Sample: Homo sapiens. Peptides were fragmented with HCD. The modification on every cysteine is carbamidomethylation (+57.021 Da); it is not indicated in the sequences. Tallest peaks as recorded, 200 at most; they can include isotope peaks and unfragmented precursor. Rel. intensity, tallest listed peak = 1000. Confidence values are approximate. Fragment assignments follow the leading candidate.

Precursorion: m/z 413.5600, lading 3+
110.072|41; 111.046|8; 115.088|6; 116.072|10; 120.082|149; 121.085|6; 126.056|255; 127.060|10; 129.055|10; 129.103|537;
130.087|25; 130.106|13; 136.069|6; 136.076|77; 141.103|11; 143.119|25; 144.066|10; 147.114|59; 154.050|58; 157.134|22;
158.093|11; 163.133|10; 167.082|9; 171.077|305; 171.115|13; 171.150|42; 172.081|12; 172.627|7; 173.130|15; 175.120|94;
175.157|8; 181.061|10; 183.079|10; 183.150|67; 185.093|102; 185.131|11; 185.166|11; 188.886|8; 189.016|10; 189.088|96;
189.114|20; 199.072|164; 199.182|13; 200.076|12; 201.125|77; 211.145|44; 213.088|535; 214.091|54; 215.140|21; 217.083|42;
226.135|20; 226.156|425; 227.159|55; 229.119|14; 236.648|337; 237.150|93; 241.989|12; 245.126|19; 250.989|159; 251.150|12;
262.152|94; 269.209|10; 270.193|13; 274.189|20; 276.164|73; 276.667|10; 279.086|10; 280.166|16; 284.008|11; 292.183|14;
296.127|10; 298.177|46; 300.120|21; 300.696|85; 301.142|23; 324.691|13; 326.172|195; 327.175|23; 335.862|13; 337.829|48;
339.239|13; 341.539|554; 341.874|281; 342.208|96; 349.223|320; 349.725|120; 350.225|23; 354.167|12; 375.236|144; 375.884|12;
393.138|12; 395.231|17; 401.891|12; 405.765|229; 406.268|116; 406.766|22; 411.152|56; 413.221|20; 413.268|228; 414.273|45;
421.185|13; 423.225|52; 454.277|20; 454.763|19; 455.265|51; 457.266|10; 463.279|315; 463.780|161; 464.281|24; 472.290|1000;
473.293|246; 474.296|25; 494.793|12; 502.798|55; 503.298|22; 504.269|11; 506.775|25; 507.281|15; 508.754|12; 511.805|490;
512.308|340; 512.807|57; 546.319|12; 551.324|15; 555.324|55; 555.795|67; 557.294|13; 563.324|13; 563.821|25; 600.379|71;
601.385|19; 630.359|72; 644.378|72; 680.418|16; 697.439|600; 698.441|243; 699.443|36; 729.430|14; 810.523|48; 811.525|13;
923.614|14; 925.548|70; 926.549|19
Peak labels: 175.120 y1 +R | 262.152 y2 +S | 375.236 y3 +L | 472.290 y4 +P | 236.648 y4++ | 600.379 y5 +K | 300.696 y5++ | 697.439 y6 +P | 349.223 y6++ | 810.523 y7 +L | 405.765 y7++ | 925.548 y8 +D | 463.279 y8++ | 511.805 y9++ +P | 341.539 y9+++ | 555.324 y10++ +S | 217.083 b2 +ES | 158.093 y1-NH3 | 245.126 y2-NH3 | 454.277 y4-H2O | 455.265 y4-NH3 | 292.183 y5-NH3++ | 680.418 y6-NH3 | 454.763 y8-NH3++ | 502.798 y9-H2O++ | 546.319 y10-H2O++ | 199.072 b2-H2O | 296.127 b3-H2O | 411.152 b4-H2O | 189.088 a2 | 167.082 internal SP-H2O | 173.130 internal LS-CO | 183.150 internal LP-CO | 185.093 internal SP | 201.125 internal LS | 211.145 internal LP | 213.088 internal PD | 226.156 internal PK | 229.119 internal DL | 280.166 internal PLS-H2O | 298.177 internal PLS | 300.120 internal SPD | 326.172 internal PDL | 339.239 internal LPK | 423.225 internal PDLP | 551.324 internal PDLPK | 200.076 b2-H2O isotope | 214.091 internal PD isotope | 227.159 internal PK isotope | 237.150 y4++ isotope | 327.175 internal PDL isotope | 341.874 y9+++ isotope | 342.208 y9+++ 2nd isotope | 349.725 y6++ isotope | 350.225 y6++ 2nd isotope | 406.268 y7++ isotope | 406.766 y7++ 2nd isotope | 463.780 y8++ isotope | 464.281 y8++ 2nd isotope | 473.293 y4 isotope | 474.296 y4 2nd isotope | 503.298 y9-H2O++ isotope | 512.308 y9++ isotope | 512.807 y9++ 2nd isotope | 601.385 y5 isotope | 698.441 y6 isotope | 699.443 y6 2nd isotope | 811.525 y7 isotope | 926.549 y8 isotope
Best candidate: ESPDLPKPLSR - 0.90
Theoretical neutral mass: 1237.6667 Da
Cleavages seen: 10 of 10
Protein match: Cyclin-dependent kinase 18 (CDK18, Q07002)
Species: Homo sapiens
Precursor neutral mass: 1237.658 Da
Residues the ladder does not order: none